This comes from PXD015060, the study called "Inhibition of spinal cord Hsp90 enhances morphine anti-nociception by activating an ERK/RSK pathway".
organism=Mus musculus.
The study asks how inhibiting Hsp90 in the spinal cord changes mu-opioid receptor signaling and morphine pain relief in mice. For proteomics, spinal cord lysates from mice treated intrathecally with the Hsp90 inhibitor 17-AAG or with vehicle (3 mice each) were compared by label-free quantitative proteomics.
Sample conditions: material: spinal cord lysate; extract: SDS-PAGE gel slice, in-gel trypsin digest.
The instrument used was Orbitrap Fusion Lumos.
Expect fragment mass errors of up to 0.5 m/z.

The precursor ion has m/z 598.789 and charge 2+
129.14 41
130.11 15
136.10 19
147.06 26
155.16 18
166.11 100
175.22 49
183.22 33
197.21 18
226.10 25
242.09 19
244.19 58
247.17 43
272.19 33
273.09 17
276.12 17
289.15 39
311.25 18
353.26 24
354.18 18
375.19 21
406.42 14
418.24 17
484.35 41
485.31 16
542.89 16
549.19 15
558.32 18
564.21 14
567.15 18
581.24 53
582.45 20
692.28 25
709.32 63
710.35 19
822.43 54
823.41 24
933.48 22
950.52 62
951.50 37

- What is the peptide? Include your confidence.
  VM(ox)QLQYENR 99%

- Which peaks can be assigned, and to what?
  [(175.22, "y1 +R"), (289.15, "y2 +N"), (418.24, "y3 +E"), (581.24, "y4 +Y"), (709.32, "y5 +Q"), (822.43, "y6 +L"), (950.52, "y7 +Q"), (549.19, "y8²⁺ +M(ox)"), (247.17, "b2 +VM(ox)"), (375.19, "b3 +Q"), (272.19, "y2-NH3"), (564.21, "y4-NH3"), (692.28, "y5-NH3"), (933.48, "y7-NH3"), (136.10, "imm. Y"), (710.35, "y5 M+1"), (823.41, "y6 M+1"), (951.50, "y7 M+1")]